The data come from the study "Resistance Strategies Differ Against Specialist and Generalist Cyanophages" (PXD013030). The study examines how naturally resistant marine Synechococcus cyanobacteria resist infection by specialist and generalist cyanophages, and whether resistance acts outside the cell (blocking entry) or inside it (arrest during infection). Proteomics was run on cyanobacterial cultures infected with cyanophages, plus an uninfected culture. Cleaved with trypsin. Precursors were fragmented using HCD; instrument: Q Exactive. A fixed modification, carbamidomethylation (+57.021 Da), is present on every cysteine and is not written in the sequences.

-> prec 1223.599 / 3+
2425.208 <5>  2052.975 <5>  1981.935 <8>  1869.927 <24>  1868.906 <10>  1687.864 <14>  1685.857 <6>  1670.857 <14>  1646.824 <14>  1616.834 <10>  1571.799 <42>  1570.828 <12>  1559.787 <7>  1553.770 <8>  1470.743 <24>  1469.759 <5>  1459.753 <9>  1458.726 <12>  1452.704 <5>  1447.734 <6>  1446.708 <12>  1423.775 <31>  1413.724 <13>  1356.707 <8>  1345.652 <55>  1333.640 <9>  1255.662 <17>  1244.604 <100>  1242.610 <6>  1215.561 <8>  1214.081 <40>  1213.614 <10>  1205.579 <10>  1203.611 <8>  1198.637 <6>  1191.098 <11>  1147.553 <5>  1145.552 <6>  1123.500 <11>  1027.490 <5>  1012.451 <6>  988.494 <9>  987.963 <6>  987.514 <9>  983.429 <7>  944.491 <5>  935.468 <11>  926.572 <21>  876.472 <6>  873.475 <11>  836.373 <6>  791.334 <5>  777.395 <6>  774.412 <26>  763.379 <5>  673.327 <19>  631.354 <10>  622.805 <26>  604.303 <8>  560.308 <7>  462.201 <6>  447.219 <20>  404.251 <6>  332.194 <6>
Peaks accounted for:
| m/z | ion |
|---|---|
| 604.303 | y5 |
| 774.412 | y7 |
| 873.475 | y8 |
| 987.514 | y9 |
| 1147.553 | y10 |
| 1244.604 | y11 |
| 622.805 | y11^2 |
| 1345.652 | y12 |
| 673.327 | y12^2 |
| 1458.726 | y13 |
| 1559.787 | y14 |
| 1646.824 | y15 |
| 1981.935 | y18 |
| 2052.975 | y19 |
| 791.334 | b8 |
| 1123.500 | b11 |
| 1333.640 | b13 |
| 1446.708 | b14 |
| 1616.834 | b16 |
| 1687.864 | b17 |
| 2425.208 | b24 |
| 1670.857 | b17-17 |
Best hit: AVGFGDEDFGKPILGIAN(deam)GYSTITPCNVGLNDLSR
Probability correct: 85%
Could also be: n/a
Elemental formula: C161H250N42O54S
Share of listed intensity explained: 45%
Bond coverage: 16 of 34